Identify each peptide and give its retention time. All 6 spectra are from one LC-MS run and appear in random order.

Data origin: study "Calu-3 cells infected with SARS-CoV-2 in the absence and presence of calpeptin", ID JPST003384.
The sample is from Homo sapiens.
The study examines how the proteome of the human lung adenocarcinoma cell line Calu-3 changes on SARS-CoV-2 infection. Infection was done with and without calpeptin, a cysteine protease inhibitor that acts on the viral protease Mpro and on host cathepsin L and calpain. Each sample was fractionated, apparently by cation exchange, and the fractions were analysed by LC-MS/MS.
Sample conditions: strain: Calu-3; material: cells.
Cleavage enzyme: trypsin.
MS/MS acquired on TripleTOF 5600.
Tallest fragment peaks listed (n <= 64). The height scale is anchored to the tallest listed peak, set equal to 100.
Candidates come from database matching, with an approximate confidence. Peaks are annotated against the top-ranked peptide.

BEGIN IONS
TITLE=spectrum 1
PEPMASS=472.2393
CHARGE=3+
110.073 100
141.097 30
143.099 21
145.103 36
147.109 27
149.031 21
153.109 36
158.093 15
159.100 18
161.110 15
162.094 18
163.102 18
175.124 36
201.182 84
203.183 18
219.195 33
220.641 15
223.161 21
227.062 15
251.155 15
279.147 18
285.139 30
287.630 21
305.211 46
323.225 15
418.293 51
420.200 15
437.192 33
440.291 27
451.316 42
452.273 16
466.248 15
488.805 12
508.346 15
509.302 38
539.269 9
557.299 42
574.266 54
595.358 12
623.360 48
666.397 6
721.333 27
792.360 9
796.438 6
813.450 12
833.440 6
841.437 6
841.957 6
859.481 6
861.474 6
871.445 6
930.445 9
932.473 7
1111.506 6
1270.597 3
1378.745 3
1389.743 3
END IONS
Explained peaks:
437.192	y3+
574.266	y4+
287.630	y4++
721.333	y5+
792.360	y6+
452.273	b1+
509.302	b2+
841.437	b5+
158.093	y1-NH3+
595.358	a3+
813.450	a5+
110.073	H immonium
305.211	tag ion
Candidate: [+304.2054]-FGNAFHLC[+45.9877]R, probability 99%
tR = 47.6 min

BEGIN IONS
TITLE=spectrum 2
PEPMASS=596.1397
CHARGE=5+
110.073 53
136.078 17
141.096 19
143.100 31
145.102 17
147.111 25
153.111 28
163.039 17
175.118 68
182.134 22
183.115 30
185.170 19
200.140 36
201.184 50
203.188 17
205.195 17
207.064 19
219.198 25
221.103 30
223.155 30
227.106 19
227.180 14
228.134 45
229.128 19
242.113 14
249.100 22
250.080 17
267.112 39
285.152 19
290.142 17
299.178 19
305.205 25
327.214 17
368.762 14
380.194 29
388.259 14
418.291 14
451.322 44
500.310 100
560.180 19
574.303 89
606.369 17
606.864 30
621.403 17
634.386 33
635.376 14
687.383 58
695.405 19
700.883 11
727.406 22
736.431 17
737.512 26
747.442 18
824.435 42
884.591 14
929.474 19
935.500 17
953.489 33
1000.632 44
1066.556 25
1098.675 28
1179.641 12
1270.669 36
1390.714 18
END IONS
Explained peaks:
175.118	y1+
290.142	y2+
574.303	y5+
687.383	y6+
824.435	y7+
953.489	y8+
1066.556	y9+
1179.641	y10+
737.512	b1+
884.591	b2+
500.310	b3++
1098.675	b4+
606.864	b5++
736.431	b8++
727.406	b8-H2O++
380.194	internal-IEH
110.073	H immonium
Candidate: [+304.2054]-K[+304.2054]FDVNTSAVQVLIEHIGNLDR, probability 99%
tR = 61.0 min

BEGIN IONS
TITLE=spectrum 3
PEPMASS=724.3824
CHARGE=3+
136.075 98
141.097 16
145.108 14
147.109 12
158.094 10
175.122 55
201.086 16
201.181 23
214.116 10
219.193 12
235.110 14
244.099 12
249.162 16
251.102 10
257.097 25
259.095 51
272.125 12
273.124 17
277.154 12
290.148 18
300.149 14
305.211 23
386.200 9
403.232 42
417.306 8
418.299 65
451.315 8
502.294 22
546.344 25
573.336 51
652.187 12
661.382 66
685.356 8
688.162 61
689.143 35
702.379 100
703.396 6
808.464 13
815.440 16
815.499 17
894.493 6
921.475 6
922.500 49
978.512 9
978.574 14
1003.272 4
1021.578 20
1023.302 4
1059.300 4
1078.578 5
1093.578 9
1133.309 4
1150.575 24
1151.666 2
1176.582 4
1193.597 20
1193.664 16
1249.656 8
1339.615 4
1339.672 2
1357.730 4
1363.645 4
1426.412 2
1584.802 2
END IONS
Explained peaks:
175.122	y1+
290.148	y2+
403.232	y3+
502.294	y4+
573.336	y5+
702.379	y6+
978.512	y8+
1150.575	y10+
1249.656	y11+
418.299	b1+
661.382	b3+
808.464	b4+
922.500	b5+
1021.578	b6+
1078.578	b7+
1193.597	b8+
158.094	y1-NH3+
273.124	y2-NH3+
386.200	y3-NH3+
685.356	y6-NH3+
1176.582	b8-NH3+
1339.672	b9-NH3+
201.086	internal-EA
249.162	internal-YI-CO
272.125	internal-VGD
277.154	internal-YI
136.075	Y immonium
305.211	tag ion
Candidate: [+304.2054]-LQDFNVGDYIEAVLDR, probability 99%
tR = 69.9 min

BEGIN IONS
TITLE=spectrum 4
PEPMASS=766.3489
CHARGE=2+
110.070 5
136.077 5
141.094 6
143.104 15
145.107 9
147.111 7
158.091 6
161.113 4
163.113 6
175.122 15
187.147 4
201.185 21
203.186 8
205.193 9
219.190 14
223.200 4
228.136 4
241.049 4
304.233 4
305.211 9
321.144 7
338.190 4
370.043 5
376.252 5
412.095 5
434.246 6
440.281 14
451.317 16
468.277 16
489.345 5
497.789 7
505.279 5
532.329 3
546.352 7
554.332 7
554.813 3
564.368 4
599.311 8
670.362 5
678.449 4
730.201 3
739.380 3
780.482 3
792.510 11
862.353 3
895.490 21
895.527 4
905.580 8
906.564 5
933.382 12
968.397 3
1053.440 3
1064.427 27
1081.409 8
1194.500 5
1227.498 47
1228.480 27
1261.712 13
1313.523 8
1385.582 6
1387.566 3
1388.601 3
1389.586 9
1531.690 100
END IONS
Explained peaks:
175.122	y1+
862.353	y6+
933.382	y7+
1064.427	y8+
468.277	b1+
599.311	b2+
670.362	b3+
1194.500	b7+
158.091	y1-NH3+
434.246	y3-NH3+
440.281	a1+
1531.690	p+
136.077	Y immonium
305.211	tag ion
Candidate: [+304.2054]-YMAC[+45.9877]C[+45.9877]LLYR, probability 99%
tR = 61.9 min

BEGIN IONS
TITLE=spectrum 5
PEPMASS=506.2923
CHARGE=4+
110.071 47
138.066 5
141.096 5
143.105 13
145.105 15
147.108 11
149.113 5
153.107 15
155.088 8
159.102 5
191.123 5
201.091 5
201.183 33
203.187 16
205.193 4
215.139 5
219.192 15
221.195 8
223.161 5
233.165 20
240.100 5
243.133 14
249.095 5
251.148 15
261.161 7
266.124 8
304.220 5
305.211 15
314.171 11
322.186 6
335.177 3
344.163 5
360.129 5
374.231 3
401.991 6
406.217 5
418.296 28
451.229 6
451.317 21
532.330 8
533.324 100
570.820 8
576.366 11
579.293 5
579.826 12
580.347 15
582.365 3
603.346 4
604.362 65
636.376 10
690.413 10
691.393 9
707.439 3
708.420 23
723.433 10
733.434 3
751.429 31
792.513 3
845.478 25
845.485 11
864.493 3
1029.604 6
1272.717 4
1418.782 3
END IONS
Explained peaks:
451.317	y1+
708.420	y3+
845.478	y4+
1029.604	y6+
579.826	y7++
636.376	y8++
1418.782	y9+
418.296	b1+
533.324	b2+
604.362	b3+
751.429	b4+
690.413	y3-H2O+
691.393	y3-NH3+
570.820	y7-H2O++
576.366	a3+
723.433	a4+
215.139	internal-IE-CO
233.165	internal-FI-CO
243.133	internal-IE
251.148	internal-LH
261.161	internal-FI
266.124	internal-HQ
314.171	internal-IEA
322.186	internal-ALH
451.229	internal-EALH
110.071	H immonium
305.211	tag ion
Candidate: [+304.2054]-LDAFIEALHQEK[+304.2054], probability 99%
tR = 57.8 min

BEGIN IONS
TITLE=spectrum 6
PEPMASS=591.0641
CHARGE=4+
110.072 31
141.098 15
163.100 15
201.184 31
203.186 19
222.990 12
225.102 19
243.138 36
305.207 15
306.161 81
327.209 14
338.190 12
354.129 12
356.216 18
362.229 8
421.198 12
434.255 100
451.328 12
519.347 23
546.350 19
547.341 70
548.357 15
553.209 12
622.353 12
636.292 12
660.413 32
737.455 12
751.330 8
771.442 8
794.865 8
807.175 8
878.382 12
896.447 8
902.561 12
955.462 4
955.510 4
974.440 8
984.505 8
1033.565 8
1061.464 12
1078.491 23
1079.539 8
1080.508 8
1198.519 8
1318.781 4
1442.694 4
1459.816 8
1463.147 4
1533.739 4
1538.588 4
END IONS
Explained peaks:
306.161	y2+
878.382	y7+
1078.491	y9+
794.865	y13++
434.255	b1+
547.341	b2+
660.413	b3+
902.561	b5+
974.440	y8-NH3+
1061.464	y9-NH3+
1198.519	y10-NH3+
519.347	a2+
356.216	internal-LLE
110.072	H immonium
Candidate: [+304.2054]-EILLEMIHSIQNSQDMR, probability 90%
tR = 62.9 min